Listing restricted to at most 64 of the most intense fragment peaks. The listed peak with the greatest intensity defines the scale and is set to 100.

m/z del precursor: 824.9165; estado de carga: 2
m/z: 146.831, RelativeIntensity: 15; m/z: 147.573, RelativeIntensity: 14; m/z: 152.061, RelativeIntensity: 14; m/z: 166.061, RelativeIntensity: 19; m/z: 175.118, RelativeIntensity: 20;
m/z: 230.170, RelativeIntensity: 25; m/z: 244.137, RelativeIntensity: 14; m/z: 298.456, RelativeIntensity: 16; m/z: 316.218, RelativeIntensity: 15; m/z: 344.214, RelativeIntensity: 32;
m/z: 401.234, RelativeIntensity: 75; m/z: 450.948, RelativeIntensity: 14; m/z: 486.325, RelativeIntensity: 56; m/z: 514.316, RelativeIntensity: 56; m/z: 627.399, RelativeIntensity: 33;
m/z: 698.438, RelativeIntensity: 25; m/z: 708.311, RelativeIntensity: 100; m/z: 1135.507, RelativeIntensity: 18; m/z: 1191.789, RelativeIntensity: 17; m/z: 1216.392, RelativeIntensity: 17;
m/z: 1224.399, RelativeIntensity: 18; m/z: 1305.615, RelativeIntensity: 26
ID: (+229.16)-NGILAQDSAC(+57.02)SQR
Est. probability: 99%
PTMs: a TMT 6/10/11-plex tag on the N-terminus and carbamidomethylation on C10
Theoretical neutral mass: 1647.8202 Da
Precursor mass error: -1.0 ppm
Neutral mass: 1647.818 Da
Termini: one end was not made by the enzyme
Marked peaks:
m/z 175.12: y1
m/z 708.31: y6
m/z 1135.51: y10
m/z 1305.62: y12
m/z 344.21: b1
m/z 401.23: b2
m/z 514.32: b3
m/z 627.40: b4
m/z 698.44: b5
m/z 316.22: a1
m/z 486.33: a3
m/z 230.17: cleaved tag

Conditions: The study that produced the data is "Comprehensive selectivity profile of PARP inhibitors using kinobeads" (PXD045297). The biological material was derived from Homo sapiens. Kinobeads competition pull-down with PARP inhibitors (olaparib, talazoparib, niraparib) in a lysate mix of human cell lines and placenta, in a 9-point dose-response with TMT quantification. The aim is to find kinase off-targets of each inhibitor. Sample details: material: lysate mix of HEK293, K-562, HepG2 cells and placenta; method: kinobeads pull-down, TMT labelled. The protein sample was treated with trypsin for digestion.